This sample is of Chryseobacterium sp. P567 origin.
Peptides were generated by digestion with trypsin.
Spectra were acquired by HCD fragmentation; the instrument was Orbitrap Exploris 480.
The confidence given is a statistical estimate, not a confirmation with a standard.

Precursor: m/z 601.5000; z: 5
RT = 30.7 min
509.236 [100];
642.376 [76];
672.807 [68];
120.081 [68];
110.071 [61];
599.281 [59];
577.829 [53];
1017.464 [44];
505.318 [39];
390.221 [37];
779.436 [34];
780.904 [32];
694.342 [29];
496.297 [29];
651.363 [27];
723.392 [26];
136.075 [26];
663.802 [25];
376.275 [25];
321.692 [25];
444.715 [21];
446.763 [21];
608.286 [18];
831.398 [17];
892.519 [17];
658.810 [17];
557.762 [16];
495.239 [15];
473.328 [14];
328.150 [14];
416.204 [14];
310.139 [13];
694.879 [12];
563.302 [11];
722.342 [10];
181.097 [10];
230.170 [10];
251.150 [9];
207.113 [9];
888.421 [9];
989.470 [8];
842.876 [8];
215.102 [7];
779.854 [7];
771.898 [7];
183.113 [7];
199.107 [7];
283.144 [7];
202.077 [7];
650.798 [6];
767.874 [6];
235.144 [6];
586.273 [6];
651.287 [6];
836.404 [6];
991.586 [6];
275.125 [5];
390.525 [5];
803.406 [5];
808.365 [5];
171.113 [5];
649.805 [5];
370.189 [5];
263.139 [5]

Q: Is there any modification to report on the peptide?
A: Yes. To report: a TMT 6/10/11-plex tag on the N-terminus and a TMT 6/10/11-plex tag on K22.

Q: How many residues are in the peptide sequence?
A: Number of residues: 22.

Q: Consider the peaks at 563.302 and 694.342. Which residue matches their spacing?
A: The peaks are 131.040 apart, matching methionine (M) with residue mass 131.040.

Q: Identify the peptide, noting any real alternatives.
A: (tmt)-EGFMHGEPTEVDGSFYVLHHEK(tmt)
Confidence in the match: very likely
Not ruled out: (tmt)-EGFMHGEPTEVDGAYYVLHHEK(tmt) - long shot

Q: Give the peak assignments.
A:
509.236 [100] b7(2+);
642.376 [76] y3;
672.807 [68] b10(2+);
120.081 [68] F immonium;
110.071 [61] H immonium;
599.281 [59] b9-H2O(2+);
577.829 [53] y7(2+);
1017.464 [44] b7;
505.318 [39] y2;
390.221 [37] y4(2+);
779.436 [34] y4;
780.904 [32] y11(2+);
694.342 [29] b4;
496.297 [29] y6(2+);
651.363 [27] y8(2+);
723.392 [26] y10(2+);
136.075 [26] Y immonium;
663.802 [25] b10-H2O(2+);
376.275 [25] y1;
321.692 [25] y3(2+);
444.715 [21] b6(2+);
446.763 [21] y5(2+);
608.286 [18] b9(2+);
831.398 [17] b5;
892.519 [17] y5;
658.810 [17] none;
557.762 [16] b8(2+);
495.239 [15] none;
473.328 [14] none;
328.150 [14] int(EPT);
416.204 [14] b5(2+);
310.139 [13] int(EPT-H2O);
694.879 [12] y9(2+);
563.302 [11] b3;
722.342 [10] b11(2+);
181.097 [10] int(PT-H2O);
230.170 [10] intact tag;
251.150 [9] int(LH);
207.113 [9] none;
888.421 [9] b6;
989.470 [8] a7;
842.876 [8] b14-H2O(2+);
215.102 [7] int(VD);
779.854 [7] b12(2+);
771.898 [7] y11-H2O(2+);
183.113 [7] none;
199.107 [7] int(PT);
283.144 [7] none;
202.077 [7] none;
650.798 [6] none;
767.874 [6] none;
235.144 [6] int(YV-CO);
586.273 [6] none;
651.287 [6] none;
836.404 [6] none;
991.586 [6] y6;
275.125 [5] int(HH);
390.525 [5] none;
803.406 [5] a5;
808.365 [5] b13(2+);
171.113 [5] int(PT-CO);
649.805 [5] none;
370.189 [5] none;
263.139 [5] int(YV)

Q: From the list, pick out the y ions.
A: y1, y2, y3, y4, y5, y6, y7, y8, y9, y10 and y11.

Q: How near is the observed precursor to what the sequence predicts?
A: Taking 601.5000 as the calculated m/z, the error equals -0.1 ppm.